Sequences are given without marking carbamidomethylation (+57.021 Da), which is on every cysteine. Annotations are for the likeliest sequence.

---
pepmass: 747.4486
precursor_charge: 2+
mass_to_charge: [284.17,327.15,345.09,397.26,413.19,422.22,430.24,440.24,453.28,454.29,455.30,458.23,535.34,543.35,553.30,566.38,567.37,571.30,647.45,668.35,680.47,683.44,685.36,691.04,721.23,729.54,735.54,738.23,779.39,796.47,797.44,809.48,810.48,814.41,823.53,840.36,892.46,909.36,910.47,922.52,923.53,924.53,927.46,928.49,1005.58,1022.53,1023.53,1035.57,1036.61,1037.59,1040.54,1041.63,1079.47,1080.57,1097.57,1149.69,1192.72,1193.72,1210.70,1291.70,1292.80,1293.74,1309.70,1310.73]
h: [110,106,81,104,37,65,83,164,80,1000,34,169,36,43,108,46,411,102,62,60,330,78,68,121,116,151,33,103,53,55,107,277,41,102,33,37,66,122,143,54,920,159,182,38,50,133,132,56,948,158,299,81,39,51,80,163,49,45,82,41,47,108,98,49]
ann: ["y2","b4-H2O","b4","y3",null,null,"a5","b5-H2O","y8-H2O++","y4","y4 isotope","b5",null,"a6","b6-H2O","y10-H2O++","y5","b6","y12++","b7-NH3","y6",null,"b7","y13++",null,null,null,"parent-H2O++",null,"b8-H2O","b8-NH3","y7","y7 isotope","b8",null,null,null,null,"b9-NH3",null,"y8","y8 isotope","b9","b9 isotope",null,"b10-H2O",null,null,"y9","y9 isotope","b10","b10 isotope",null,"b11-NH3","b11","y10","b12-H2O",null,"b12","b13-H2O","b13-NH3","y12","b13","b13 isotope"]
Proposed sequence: ISGSILNELIGLVR(+10)
Reliability: confident
Runners-up: -
Modifications: a heavy SILAC label on R14
Elemental formula: C60[13C]6H118N14[15N]4O20
Intensity explained: 87%
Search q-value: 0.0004
Species: Homo sapiens
Neutral mass: 1492.883 Da
Stretches of unproven order: G3-S4

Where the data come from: The sample was obtained from Homo sapiens. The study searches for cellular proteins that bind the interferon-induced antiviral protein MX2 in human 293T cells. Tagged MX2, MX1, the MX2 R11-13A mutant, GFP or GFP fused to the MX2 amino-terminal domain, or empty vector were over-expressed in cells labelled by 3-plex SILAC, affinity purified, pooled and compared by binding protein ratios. Recorded for this sample: strain: 293T; material: cell lysate; extract: streptavidin affinity purification. The digesting enzyme was trypsin. Instrument of acquisition: LTQ Orbitrap Velos. Fragment m/z values are accurate only to about 0.5.